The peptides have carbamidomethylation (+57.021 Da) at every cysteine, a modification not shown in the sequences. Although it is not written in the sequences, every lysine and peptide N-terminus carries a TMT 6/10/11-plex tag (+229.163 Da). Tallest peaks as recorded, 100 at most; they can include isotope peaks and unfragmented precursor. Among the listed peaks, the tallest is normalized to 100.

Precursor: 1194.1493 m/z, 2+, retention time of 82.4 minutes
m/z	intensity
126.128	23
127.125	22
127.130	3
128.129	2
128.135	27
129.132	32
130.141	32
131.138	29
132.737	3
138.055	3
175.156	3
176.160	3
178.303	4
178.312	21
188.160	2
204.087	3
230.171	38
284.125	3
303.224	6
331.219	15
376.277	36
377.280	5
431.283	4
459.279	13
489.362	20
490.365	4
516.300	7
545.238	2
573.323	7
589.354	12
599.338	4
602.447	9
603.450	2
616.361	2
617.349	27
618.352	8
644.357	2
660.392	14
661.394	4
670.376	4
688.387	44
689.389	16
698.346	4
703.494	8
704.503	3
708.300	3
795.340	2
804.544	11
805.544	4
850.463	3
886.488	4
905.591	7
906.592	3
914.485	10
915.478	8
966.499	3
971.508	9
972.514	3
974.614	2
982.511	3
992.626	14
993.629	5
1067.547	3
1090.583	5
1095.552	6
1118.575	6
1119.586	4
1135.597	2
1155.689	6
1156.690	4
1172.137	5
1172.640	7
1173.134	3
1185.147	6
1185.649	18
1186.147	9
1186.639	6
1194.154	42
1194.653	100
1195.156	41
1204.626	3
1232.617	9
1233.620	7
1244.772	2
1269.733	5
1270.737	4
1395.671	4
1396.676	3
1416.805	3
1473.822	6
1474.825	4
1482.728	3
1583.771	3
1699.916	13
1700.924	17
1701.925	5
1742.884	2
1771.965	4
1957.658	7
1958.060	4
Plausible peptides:
- TQGTAPEGFNYSTTTLLK: 0.99
Elemental formula: C101[13C]8H173N23[15N]2O34
Intensity explained: 88%
Bond coverage: 16 of 17
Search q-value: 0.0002
Observed mass: 2386.284 Da
Stretches of unproven order: P6-E7
Marked peaks: 126.128: reporter ion | 127.125: reporter ion | 127.130: reporter ion | 128.129: reporter ion | 128.135: reporter ion | 129.132: reporter ion | 130.141: reporter ion | 131.138: reporter ion | 230.171: cleaved tag | 284.125: PEG internal | 303.224: a1 | 331.219: b1 | 376.277: y1 | 377.280: y1 isotope | 431.283: a2 | 459.279: b2 | 489.362: y2 | 490.365: y2 isotope | 516.300: b3 | 545.238: PEGFN internal | 589.354: a4 | 599.338: b4-18 | 602.447: y3 | 603.450: y3 isotope | 617.349: b4 | 618.352: b4 isotope | 660.392: a5 | 661.394: a5 isotope | 670.376: b5-18 | 688.387: b5 | 689.389: b5 isotope | 703.494: y4 | 704.503: y4 isotope | 708.300: PEGFNY internal | 804.544: y5 | 805.544: y5 isotope | 850.463: y13^2 | 886.488: a7 | 905.591: y6 | 906.592: y6 isotope | 914.485: b7 | 971.508: b8 | 972.514: b8 isotope | 974.614: y7-18 | 992.626: y7 | 993.629: y7 isotope | 1090.583: a9 | 1118.575: b9 | 1119.586: b9 isotope | 1155.689: y8 | 1156.690: y8 isotope | 1185.147: precursor-18^2 | 1185.649: precursor-17^2 | 1186.147: precursor-17^2 isotope | 1186.639: precursor-17^2 2nd isotope | 1194.154: precursor^2 | 1194.653: precursor^2 isotope | 1195.156: precursor^2 2nd isotope | 1204.626: a10 | 1232.617: b10 | 1233.620: b10 isotope | 1269.733: y9 | 1270.737: y9 isotope | 1395.671: b11 | 1396.676: b11 isotope | 1416.805: y10 | 1473.822: y11 | 1474.825: y11 isotope | 1583.771: b13 | 1699.916: y13 | 1700.924: y13 isotope | 1701.925: y13 2nd isotope

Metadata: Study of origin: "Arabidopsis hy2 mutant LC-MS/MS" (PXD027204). Organism of origin: Arabidopsis thaliana. Sample details: strain: Col-4; material: seedlings; genotype: wild type; medium: half-strength Murashige and Skoog, 1% sucrose, agar; fraction: 5. The digest was prepared with trypsin. Instrument used: Orbitrap Fusion Lumos. Fragmentation used: HCD.